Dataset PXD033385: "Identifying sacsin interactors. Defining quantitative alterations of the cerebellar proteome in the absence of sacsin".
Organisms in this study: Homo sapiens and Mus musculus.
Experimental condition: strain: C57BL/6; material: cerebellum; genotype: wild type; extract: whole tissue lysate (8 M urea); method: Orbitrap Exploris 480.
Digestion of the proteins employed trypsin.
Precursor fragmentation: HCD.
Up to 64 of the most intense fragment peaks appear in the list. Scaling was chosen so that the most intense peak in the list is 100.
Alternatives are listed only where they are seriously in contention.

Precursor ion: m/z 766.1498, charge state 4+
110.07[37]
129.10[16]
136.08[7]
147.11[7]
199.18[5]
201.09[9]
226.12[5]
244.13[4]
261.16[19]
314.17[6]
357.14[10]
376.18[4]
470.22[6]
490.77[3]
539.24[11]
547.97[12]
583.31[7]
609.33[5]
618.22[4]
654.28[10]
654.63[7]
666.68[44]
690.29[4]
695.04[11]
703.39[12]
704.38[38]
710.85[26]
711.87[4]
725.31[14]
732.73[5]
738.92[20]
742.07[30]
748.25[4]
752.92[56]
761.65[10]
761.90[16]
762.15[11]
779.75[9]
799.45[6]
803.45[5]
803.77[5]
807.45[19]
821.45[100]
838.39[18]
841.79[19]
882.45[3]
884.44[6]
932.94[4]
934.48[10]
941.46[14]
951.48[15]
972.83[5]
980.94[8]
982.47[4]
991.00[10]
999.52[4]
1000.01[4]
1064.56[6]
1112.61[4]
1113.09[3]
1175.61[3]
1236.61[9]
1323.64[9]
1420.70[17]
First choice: GRSPGQLQRPTGVAVHPSGDIIIADYDNK
Estimated confidence: confident, 99%
PTMs: none; Chemical formula: C132H213N41O43; Monoisotopic mass: 3060.5741 Da; Precursor error: -1.3 ppm; Explained intensity: 77%; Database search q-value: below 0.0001; Neutral mass: 3060.570 Da
Identified fragments: 821.45 b16++; 752.92 b15++; 666.68 b20+++; 704.38 b21+++; 110.07 immonium H; 742.07 b22+++; 710.85 y13++; 841.79 b25+++; 261.16 y2+; 838.39 y7+; 1420.70 y13+; 129.10 y1-H2O+; 761.90 prec-NH3++++; 951.48 y8+; 725.31 y6+; 703.39 b14++; 547.97 b16+++; 539.24 y4+; 762.15 prec-NH3++++ M+1; 934.48 b27+++; 991.00 b20-NH3++; 357.14 int(PSGD); 761.65 prec-H2O++++; 1323.64 y12+; 1236.61 y11+; 147.11 y1+; 583.31 int(PSGDII); 136.08 immonium Y; 470.22 int(PSGDI); 1064.56 y9+; 609.33 b18+++; 244.13 y2-NH3+; 376.18 y3+; 1112.61 b22++; 999.52 b20++; 490.77 b9++